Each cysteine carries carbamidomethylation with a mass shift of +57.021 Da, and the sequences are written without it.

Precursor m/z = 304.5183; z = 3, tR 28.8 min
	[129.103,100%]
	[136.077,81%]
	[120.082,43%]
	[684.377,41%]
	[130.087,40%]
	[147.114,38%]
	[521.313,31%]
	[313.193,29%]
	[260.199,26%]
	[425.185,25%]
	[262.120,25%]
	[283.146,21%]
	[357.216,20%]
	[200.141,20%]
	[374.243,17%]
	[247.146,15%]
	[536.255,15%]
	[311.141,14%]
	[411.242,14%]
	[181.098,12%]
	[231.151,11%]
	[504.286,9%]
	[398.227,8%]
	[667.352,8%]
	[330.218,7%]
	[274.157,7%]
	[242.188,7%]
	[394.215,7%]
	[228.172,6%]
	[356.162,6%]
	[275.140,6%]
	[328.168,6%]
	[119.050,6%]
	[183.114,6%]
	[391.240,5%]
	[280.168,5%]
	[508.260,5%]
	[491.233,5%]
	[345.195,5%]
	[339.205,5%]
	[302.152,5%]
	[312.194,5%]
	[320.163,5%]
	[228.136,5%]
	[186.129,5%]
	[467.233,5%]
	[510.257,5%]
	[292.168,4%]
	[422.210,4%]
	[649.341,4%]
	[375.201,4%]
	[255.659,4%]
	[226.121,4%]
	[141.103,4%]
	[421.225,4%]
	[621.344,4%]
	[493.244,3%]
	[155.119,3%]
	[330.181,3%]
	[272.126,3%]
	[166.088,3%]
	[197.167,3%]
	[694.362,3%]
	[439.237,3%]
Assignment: VKYFNIK
P(correct): 0.99
PTMs: none
Formula: C45H70N10O10
Calculated monoisotopic mass: 910.5276 Da
Precursor error: +5.9 ppm
Explained intensity: 70%
Backbone bonds with an ion: 5 of 6
Precursor neutral mass: 910.533 Da
Peak assignments:
imm. F 120.082
y1-H2O 129.103
y1-NH3 130.087
imm. Y 136.077
y1 147.114
int. NI-CO 200.141
int. NI 228.136
b2 228.172
y2-H2O 242.188
y2 260.199
int. FN 262.120
int. YF-CO 283.146
int. KY 292.168
int. YF 311.141
y3-NH3 357.216
y3 374.243
b3 391.240
y6-NH3^2 398.227
int. YFN 425.185
int. KYF 439.237
y4-NH3 504.286
y4 521.313
y5-NH3 667.352
y5 684.377

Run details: Taxonomy: Homo sapiens. The proteins were cleaved with trypsin. The experiment used HCD for fragmentation.